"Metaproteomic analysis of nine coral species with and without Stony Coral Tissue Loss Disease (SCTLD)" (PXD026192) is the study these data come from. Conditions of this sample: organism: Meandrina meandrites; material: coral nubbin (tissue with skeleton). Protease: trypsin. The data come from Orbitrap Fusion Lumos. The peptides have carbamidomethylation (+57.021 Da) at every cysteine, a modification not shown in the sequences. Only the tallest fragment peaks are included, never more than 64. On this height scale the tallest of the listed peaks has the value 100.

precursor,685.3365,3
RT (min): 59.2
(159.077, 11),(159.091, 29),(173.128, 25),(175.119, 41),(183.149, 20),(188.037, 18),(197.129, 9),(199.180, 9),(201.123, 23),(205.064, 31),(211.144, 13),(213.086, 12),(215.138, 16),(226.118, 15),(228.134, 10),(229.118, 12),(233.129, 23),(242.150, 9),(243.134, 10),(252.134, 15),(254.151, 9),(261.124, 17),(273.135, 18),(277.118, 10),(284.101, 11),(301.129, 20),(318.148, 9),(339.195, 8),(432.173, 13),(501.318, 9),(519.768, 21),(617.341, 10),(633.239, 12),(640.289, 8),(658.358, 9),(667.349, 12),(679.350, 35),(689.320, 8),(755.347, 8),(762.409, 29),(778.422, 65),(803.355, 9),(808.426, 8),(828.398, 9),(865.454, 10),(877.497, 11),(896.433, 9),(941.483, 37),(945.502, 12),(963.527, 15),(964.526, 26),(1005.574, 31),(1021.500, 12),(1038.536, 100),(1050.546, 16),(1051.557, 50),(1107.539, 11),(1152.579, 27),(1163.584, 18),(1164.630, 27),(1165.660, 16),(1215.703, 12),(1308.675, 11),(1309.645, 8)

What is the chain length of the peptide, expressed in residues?
The peptide is 17 residues long.

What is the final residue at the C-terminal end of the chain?
Arginine, symbol R.

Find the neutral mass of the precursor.
(m/z − 1.00728) × 3 = 2052.988 Da.

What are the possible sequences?
NWMNSIGVNPYVNNLYR [0.99]

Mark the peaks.
Imm-W = 159.091, y_1 = 175.119, a_2 = 273.135, b_2-NH3 = 284.101, b_2 = 301.129, b_3 = 432.173, y_8++ = 519.768, b_5 = 633.239, y_5 = 679.350, y_6 = 778.422, b_7 = 803.355, y_7 = 941.483, y_8-NH3 = 1021.500, y_8 = 1038.536, y_9 = 1152.579, y_11 = 1308.675